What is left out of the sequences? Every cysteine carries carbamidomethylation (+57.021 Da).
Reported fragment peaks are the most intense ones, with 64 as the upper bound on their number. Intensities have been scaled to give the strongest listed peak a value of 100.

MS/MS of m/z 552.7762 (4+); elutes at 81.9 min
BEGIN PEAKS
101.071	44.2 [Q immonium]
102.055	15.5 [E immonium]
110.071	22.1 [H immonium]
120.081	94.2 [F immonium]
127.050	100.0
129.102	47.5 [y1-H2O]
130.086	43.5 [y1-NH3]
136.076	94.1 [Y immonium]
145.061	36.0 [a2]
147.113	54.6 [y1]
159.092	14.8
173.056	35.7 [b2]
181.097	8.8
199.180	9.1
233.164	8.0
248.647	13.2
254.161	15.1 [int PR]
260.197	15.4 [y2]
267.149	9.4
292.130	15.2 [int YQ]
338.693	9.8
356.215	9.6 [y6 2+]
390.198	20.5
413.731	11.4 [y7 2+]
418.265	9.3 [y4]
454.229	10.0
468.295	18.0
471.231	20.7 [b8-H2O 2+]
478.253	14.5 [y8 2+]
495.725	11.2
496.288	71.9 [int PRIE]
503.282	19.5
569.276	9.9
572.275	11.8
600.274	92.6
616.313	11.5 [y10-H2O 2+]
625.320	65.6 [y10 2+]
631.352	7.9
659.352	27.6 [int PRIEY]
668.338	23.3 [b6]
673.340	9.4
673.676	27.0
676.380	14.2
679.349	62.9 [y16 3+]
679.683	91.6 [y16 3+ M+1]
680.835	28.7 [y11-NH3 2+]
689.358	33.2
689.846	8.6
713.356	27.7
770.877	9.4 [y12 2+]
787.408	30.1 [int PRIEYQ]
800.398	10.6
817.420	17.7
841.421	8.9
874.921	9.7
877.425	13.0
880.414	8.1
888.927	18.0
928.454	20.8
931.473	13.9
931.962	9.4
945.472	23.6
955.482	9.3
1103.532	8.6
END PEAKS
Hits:
1. GDPRIEYQFFEDRHSAIK, 0.99
Modifications: none
Error: -0.1 ppm
Intensity explained: 61%
Protein match: UDP-glucose:glycoprotein glucosyltransferase 1 (UGGT1, Q9NYU2)
Residues: 960-977
Stretches of unproven order: G1-D2, P3-E6, Y7-Q8, R13-H14, S15-A16

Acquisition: The specimen is from Homo sapiens. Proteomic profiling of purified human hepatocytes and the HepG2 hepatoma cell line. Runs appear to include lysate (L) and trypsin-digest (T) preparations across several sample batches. Recorded for this sample: method: Q Exactive, LC-MS/MS. The proteins were cleaved with trypsin. The spectra were recorded with HCD fragmentation.